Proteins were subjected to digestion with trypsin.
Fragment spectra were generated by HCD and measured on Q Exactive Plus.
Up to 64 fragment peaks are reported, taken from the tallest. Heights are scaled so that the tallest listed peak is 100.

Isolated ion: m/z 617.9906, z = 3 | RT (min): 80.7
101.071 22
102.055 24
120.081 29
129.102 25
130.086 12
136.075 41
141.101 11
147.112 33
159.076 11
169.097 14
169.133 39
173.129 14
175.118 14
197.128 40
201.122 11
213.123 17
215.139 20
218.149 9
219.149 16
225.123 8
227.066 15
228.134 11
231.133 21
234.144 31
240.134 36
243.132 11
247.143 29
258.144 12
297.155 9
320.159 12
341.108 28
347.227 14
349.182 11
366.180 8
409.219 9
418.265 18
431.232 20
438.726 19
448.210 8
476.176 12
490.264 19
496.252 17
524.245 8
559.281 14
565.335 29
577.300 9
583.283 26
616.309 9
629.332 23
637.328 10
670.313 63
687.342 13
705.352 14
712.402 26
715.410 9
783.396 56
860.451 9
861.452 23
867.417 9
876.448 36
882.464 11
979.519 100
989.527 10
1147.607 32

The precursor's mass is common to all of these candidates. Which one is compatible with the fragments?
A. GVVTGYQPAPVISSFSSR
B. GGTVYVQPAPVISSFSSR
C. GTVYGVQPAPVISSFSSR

Answer: C
b and y ion matches: 12 for A, 12 for B and 14 for C.

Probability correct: 0.99
Identified fragments: 101.071 imm(Q); 120.081 imm(F); 136.075 imm(Y); 141.101 PA-CO internal; 159.076 b2; 169.097 PA internal; 169.133 PV-CO internal; 173.129 TV-CO internal; 175.118 y1; 197.128 PV internal; 201.122 TV internal; 228.134 VQ internal; 240.134 b3-H2O; 258.144 b3; 297.155 QPA internal; 320.159 VYG internal; 349.182 y3; 490.264 y9++; 496.252 y4; 559.281 b6-H2O; 565.335 PAPVIS internal; 577.300 b6; 583.283 y5; 629.332 y12-H2O++; 670.313 y6; 687.342 b7-H2O; 705.352 b7; 783.396 y7; 882.464 y8; 979.519 y9; 1147.607 y11